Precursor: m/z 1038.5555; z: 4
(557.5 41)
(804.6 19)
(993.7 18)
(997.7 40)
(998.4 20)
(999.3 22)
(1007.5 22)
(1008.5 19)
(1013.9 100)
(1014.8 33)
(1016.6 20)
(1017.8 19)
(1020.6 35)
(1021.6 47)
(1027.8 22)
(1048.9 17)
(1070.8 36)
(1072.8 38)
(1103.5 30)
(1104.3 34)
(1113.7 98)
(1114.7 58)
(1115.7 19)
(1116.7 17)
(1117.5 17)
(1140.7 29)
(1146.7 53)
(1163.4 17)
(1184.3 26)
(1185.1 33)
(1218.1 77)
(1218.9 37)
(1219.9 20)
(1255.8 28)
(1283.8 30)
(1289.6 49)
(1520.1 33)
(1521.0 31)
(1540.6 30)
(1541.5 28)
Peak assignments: y6 = 804.6, y8 = 1016.6, y9 = 1113.7, y9^2 = 557.5, y11 = 1283.8, y18^2 = 1048.9, y27^2 = 1540.6, y29^3 = 1103.5, y30^3 = 1146.7, y31^3 = 1184.3, y32^3 = 1218.1, y33^3 = 1255.8, b10 = 1072.8, b22^2 = 1185.1, b28^2 = 1520.1, b28^3 = 1013.9, y9 13C = 1114.7
Peptide matches:
* TGKTITLEVEPSDTIENVKAKIQDKEGIPPDQQRLIF (confidence 90%)
Formula: C183H304N48O61 | Theoretical neutral mass: 4150.2162 Da | Bond coverage: 12 of 36 | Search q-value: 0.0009 | Residues whose order the peaks leave open: T1-T4, V9-E10, P11-K19, A20-I22, Q23-E26, G27-I28, P30-D31, Q32-F37

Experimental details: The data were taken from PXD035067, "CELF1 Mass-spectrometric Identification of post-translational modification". The sample analysed here came from Homo sapiens. Sample conditions: strain: MCF-10A; material: cells, GFP-CELF1 immunoprecipitate gel band; genotype: overexpression of GFP-tagged wild-type CELF1; extract: chymotrypsin digest. The digestion used chymotrypsin. Setup: Orbitrap Fusion Lumos, CID. Fragment tolerance: 0.5 m/z.